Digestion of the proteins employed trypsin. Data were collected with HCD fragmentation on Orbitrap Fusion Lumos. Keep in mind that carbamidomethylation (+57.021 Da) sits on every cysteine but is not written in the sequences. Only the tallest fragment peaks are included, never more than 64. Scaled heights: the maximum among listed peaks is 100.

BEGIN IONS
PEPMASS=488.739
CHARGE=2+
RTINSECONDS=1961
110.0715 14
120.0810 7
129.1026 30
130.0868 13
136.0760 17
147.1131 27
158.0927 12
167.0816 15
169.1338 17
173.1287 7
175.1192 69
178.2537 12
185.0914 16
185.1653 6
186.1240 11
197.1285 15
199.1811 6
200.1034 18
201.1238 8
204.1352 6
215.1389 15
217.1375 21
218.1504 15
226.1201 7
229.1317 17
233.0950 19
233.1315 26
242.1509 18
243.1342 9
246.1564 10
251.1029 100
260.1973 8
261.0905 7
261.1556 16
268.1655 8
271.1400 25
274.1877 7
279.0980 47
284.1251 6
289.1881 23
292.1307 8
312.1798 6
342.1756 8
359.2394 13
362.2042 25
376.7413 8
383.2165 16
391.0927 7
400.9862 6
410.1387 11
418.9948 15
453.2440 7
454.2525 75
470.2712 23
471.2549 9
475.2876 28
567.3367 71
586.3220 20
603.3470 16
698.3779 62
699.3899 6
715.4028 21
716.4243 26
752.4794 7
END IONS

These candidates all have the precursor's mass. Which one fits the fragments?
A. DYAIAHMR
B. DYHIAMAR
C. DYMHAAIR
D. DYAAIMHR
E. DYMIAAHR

Result: E, DYMIAAHR.

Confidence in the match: very high
What each peak is: 110.0715 (immonium H), 136.0760 (immonium Y), 158.0927 (y1-NH3), 175.1192 (y1), 251.1029 (a2), 261.0905 (b2-H2O), 279.0980 (b2), 312.1798 (y2), 383.2165 (y3), 410.1387 (b3), 454.2525 (y4), 567.3367 (y5), 698.3779 (y6)